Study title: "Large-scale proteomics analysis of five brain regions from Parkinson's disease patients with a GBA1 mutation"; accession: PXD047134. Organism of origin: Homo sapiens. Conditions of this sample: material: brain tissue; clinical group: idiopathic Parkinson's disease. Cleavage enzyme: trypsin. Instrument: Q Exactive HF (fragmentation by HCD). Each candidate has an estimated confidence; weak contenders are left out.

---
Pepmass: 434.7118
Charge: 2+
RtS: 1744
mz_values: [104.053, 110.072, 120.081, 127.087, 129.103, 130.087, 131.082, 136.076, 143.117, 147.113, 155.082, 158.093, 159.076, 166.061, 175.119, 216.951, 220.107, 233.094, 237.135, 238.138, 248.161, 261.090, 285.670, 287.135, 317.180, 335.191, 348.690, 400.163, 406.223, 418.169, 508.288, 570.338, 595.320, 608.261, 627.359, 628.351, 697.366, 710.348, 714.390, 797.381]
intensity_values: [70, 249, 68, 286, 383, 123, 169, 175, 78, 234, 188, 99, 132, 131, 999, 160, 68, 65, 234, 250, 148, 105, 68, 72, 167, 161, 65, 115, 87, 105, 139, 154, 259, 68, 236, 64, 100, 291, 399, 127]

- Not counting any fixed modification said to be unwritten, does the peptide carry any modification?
  No reportable modification.

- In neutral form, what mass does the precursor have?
  By the relation M = (m/z − 1.00728) × 2, M is 867.409 Da.

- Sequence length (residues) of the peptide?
  Residue count: 8.

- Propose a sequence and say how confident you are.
  #1 ASDSGLYR | confident, 99%

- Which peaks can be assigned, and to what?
  131.082 a2; 136.076 immonium Y; 158.093 y1-NH3; 159.076 b2; 175.119 y1; 508.288 y4; 595.320 y5; 710.348 y6; 797.381 y7